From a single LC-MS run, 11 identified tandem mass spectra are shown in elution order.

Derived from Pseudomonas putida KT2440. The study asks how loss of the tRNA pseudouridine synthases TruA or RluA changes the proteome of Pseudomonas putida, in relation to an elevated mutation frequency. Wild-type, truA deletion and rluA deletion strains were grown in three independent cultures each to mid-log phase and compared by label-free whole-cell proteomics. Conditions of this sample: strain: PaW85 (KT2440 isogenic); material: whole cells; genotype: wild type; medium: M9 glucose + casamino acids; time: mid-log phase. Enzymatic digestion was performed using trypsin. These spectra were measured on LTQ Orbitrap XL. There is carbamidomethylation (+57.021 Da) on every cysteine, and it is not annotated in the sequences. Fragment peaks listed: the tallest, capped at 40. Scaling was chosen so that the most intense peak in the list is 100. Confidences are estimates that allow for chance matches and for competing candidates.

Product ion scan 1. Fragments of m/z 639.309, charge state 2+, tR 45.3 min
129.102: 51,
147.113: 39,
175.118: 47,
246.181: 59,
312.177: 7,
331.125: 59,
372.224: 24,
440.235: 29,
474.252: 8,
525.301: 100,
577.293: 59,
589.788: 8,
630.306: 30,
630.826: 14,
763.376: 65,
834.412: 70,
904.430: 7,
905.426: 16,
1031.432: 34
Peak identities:
  175.118 y(1)
  312.177 y(2)
  331.125 b(4)
  440.235 y(3)
  474.252 y(7)++
  577.293 y(4)
  630.306 precursor-H2O++
  763.376 y(5)
  834.412 y(6)
Shortlist:
#1 TGGDIAWHQHR (0.99)
PTMs: none
Elemental formula: C55H80N20O16
Matched intensity: 51%
Organism: Pseudomonas putida
Neutral mass: 1276.603 Da

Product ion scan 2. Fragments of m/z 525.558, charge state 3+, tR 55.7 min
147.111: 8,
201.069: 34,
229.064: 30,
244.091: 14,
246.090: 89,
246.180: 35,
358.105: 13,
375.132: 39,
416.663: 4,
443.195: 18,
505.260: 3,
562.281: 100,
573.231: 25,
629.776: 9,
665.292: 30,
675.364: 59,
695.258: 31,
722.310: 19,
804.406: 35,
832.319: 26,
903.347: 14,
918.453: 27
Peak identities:
  229.064 b(2)-NH3
  246.090 b(2)
  416.663 y(6)++
  573.231 y(9)++
  629.776 y(10)++
  665.292 y(11)++
  695.258 y(5)
  722.310 y(12)++
  832.319 y(6)
  903.347 y(7)
Shortlist:
#1 MNALNQAHCEACR (0.99)
PTMs: only the fixed ones
Elemental formula: C60H99N23O21S3
Matched intensity: 42%
Organism: Pseudomonas putida
Neutral mass: 1573.652 Da

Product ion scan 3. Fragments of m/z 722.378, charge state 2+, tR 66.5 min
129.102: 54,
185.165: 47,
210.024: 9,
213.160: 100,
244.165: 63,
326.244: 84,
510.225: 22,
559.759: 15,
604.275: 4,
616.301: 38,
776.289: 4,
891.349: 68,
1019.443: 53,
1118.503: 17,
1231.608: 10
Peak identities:
  129.102 y(1)-H2O
  185.165 a(2)
  213.160 b(2)
  244.165 y(2)
  326.244 b(3)
  510.225 y(9)++
  559.759 y(10)++
  604.275 y(5)
  616.301 y(11)++
  891.349 y(8)
  1019.443 y(9)
  1118.503 y(10)
Shortlist:
#1 IVLVKGDDACEPK (0.99)
PTMs: only the fixed ones
Elemental formula: C62H106N16O21S
Matched intensity: 96%
Organism: Pseudomonas putida
Neutral mass: 1442.741 Da

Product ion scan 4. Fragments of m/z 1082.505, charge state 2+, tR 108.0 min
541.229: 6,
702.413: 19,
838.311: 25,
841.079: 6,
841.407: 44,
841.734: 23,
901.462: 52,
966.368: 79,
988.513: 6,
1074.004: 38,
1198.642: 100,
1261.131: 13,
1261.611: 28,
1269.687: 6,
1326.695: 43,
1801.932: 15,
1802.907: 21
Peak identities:
  541.229 b(5)
  702.413 y(6)
  838.311 b(7)
  966.368 b(9)
  988.513 y(9)
  1074.004 precursor-NH3++
  1198.642 y(11)
  1269.687 y(12)
  1326.695 y(13)
Shortlist:
#1 (pyro)-QGKEDCHGAPLGNDEIALTR (0.90)
PTMs: cyclisation to pyroglutamate on the N-terminus
Elemental formula: C89H142N28O33S
Matched intensity: 61%
Organism: Pseudomonas putida
Neutral mass: 2162.995 Da

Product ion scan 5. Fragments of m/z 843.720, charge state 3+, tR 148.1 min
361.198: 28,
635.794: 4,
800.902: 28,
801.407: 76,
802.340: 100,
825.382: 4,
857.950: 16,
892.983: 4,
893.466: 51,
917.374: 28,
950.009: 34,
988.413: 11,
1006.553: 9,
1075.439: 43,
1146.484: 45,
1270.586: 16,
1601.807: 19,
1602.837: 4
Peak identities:
  361.198 y(2)
  635.794 b(13)++
  802.340 y(6)
  825.382 b(9)
  917.374 y(7)
  988.413 y(8)
  1075.439 y(9)
  1146.484 y(10)
  1270.586 b(13)
Shortlist:
#1 SHTVSAQGGITCAIASADPNDDWR (0.90)
PTMs: only the fixed ones
Elemental formula: C104H161N33O39S
Matched intensity: 54%
Organism: Pseudomonas putida
Neutral mass: 2528.138 Da

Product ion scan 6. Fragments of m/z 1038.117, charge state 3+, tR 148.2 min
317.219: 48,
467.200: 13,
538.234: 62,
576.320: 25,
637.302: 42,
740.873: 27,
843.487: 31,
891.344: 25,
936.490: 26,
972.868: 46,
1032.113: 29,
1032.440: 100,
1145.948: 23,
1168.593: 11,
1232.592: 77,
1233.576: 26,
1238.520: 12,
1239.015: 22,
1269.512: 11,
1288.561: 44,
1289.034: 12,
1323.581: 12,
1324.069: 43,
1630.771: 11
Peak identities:
  317.219 y(3)
  467.200 b(5)
  538.234 b(6)
  576.320 y(5)
  637.302 b(7)
  891.344 b(17)++
  936.490 y(9)
  972.868 b(18)++
  1032.113 precursor-H2O+++
  1032.440 precursor-NH3+++
  1145.948 b(22)++
  1168.593 y(11)
  1238.520 y(22)++
  1239.015 y(22)++ iso1
  1323.581 y(24)++
Shortlist:
#1 NSGAHAVVEGTGDHCCEYMTGGFVCVLGK (0.90)
PTMs: only the fixed ones
Elemental formula: C129H198N38O44S4
Matched intensity: 64%
Organism: Pseudomonas putida
Neutral mass: 3111.329 Da

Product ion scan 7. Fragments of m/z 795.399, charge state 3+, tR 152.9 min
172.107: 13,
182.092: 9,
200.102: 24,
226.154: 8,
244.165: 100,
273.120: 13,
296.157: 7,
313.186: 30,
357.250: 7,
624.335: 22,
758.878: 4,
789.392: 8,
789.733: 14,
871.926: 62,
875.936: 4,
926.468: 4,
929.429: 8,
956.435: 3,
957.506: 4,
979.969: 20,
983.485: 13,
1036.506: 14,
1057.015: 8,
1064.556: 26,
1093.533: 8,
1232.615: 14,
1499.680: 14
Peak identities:
  172.107 a(2)
  182.092 b(2)-H2O
  200.102 b(2)
  226.154 y(2)-H2O
  244.165 y(2)
  296.157 b(3)-NH3
  313.186 b(3)
  357.250 y(3)
  624.335 b(6)-H2O
  758.878 y(14)++
  789.392 precursor-H2O+++
  789.733 precursor-NH3+++
  871.926 y(16)++
  929.429 y(17)++
  956.435 b(18)-NH3++
  979.969 y(18)++
  1036.506 y(19)++
  1232.615 y(12)
Shortlist:
#1 QAILTDPEFHGGSFQDQGVIPK (0.90)
PTMs: none
Elemental formula: C107H162N28O34
Matched intensity: 80%
Organism: Pseudomonas putida
Neutral mass: 2383.175 Da

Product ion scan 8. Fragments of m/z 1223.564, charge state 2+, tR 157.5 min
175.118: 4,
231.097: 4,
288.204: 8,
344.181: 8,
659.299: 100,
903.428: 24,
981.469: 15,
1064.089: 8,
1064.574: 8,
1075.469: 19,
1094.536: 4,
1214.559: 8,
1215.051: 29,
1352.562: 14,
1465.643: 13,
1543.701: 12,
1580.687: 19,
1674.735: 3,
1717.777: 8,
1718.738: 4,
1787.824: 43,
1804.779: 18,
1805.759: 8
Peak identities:
  175.118 y(1)
  231.097 b(2)
  344.181 b(3)
  659.299 y(5)
  903.428 y(7)
  981.469 b(9)
  1075.469 y(9)
  1094.536 b(10)
  1214.559 precursor-H2O++
  1215.051 precursor-NH3++
  1352.562 y(11)
  1543.701 b(14)
  1580.687 y(13)
  1674.735 b(15)
  1787.824 b(16)
  1804.779 y(15)
Shortlist:
#1 TEILNASHDLNYGDMIPEEER (0.99)
PTMs: none
Elemental formula: C103H160N28O39S
Matched intensity: 85%
Organism: Pseudomonas putida
Neutral mass: 2445.113 Da

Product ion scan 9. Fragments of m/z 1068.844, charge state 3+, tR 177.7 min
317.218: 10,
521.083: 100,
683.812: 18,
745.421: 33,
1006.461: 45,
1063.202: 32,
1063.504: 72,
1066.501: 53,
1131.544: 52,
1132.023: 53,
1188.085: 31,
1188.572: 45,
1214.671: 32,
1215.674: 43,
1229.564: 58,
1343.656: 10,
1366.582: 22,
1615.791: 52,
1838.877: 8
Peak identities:
  317.218 y(3)
  683.812 y(11)++
  1006.461 y(18)++
  1063.504 b(10)-NH3
  1066.501 y(9)
  1131.544 y(20)++
  1188.085 y(21)++
  1229.564 y(10)
Shortlist:
#1 GTLTEDNVLHISEGSTALHYGQQCFEGLK (0.90)
PTMs: only the fixed ones
Elemental formula: C138H214N38O48S
Matched intensity: 44%
Organism: Pseudomonas putida
Neutral mass: 3203.510 Da

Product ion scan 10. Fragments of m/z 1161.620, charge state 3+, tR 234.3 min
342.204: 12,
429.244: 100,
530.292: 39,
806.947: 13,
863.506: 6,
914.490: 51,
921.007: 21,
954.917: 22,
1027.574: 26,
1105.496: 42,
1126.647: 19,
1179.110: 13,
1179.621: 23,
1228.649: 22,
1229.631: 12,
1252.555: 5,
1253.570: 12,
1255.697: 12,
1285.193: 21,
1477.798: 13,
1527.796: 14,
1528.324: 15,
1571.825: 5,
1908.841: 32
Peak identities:
  342.204 internal-EVI
  429.244 y(4)
  530.292 y(5)
  806.947 b(15)++
  914.490 y(9)
  921.007 b(17)++
  1027.574 y(10)
  1126.647 y(11)
  1179.110 b(22)++
  1179.621 b(22)++ iso1
  1228.649 b(23)++
  1255.697 y(12)
  1285.193 b(24)++
  1571.825 y(15)
Shortlist:
#1 KGEDLFLRVPVGTTVIDASTQEVIGDLVTPGQK (0.90)
PTMs: none
Elemental formula: C154H256N40O51
Matched intensity: 69%
Organism: Pseudomonas putida
Neutral mass: 3481.838 Da

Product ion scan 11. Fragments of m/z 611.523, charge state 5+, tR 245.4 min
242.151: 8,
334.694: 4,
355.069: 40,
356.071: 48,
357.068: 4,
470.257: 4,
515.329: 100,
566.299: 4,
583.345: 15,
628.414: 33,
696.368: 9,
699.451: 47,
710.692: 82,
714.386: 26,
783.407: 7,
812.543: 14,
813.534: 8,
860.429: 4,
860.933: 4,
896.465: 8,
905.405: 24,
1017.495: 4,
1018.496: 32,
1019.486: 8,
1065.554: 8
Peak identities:
  242.151 b(2)
  334.694 y(5)++
  470.257 b(4)
  583.345 b(5)
  696.368 b(6)-H2O
  710.692 y(18)+++
  714.386 b(6)
  783.407 y(6)
  860.429 y(14)++
  860.933 y(14)++ iso1
  1065.554 y(18)++
Shortlist:
#1 LQVELMPLPELAHSDVQAWIDHLDRK (0.90)
PTMs: none
Elemental formula: C137H217N37O40S
Matched intensity: 31%
Organism: Pseudomonas putida
Neutral mass: 3052.579 Da